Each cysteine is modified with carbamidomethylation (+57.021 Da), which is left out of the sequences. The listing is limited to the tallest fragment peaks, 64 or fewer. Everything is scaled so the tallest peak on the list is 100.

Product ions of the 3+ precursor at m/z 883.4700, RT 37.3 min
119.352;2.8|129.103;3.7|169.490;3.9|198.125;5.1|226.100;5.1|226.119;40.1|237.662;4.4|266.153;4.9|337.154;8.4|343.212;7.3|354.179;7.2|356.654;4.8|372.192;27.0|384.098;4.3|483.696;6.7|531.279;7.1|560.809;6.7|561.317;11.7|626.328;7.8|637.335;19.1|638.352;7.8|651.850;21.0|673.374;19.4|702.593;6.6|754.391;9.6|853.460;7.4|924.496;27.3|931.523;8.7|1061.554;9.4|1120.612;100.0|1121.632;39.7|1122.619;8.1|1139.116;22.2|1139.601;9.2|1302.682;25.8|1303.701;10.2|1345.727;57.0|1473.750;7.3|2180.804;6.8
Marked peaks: {"343.212": "y3", "626.328": "y6", "754.391": "y7", "853.460": "y8", "924.496": "y9", "1120.612": "y11", "560.809": "y11(2+)", "1345.727": "y13", "673.374": "y13(2+)", "372.192": "b3", "637.335": "b6", "1061.554": "b10", "531.279": "b10(2+)", "1302.682": "b12", "651.850": "b12(2+)", "226.119": "b2-NH3", "354.179": "b3-H2O", "266.153": "PPA internal"}
Hits:
* NKEPPAPAQQLQPQPVAVQGPEPAR at M+1 60%
* NKEPPAPAQQLQ[Deamidated]PQPVAVQGPEPAR 25%
Protein match: Putative divalent cation/proton antiporter TMEM165 (TMEM165, Q9HC07) | Residues: 43-67 | Protein's organism: Homo sapiens | Precursor neutral mass: 2647.388 Da (M+1 peak)

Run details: The sample comes from Homo sapiens. Digestion enzyme: trypsin. The experiment used HCD for fragmentation.